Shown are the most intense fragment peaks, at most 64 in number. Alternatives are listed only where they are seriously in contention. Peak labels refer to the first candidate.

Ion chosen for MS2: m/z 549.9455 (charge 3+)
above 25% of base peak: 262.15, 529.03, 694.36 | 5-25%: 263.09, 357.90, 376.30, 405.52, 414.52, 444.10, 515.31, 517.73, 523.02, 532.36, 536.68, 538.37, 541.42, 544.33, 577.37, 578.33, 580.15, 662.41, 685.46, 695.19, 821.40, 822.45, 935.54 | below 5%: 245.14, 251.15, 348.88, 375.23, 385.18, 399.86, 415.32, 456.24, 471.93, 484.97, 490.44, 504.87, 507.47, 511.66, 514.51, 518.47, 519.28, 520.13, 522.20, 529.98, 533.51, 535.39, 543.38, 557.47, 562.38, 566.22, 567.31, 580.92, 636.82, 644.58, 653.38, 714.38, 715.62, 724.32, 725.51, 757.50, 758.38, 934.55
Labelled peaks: y2 +SR 262.15, y4 +LD 490.44, y6 +HS 714.38, y6^2+ 357.90, y7^2+ +L 414.52, b5 821.40, b6 +L 934.55, y9^2+ or b7^2+ 536.68, y5 or b3 577.37, precursor-H2O^3+ 544.33
Suggested sequence: [TMT6plex]-M[Oxidation]SLEDLHSLDSR
Confidence: 0.99
Molecular formula: C65[13C]4H115N18[15N]O25S
Monoisotopic mass: 1646.8137 Da
Precursor error: +0.6 ppm
Matched intensity: 22%
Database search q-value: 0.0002
Protein's organism: Homo sapiens
Precursor neutral mass: 1646.815 Da
Order taken from the database: M1-D5, H7-S8, L9-D10, S11-R12

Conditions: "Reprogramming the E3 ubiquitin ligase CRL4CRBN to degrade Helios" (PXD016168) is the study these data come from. The sample originates from Homo sapiens. The sample was digested using trypsin. Acquisition details: instrument Orbitrap Fusion Lumos, fragmentation CID. Low-resolution MS/MS; allow 0.5 m/z on fragment masses.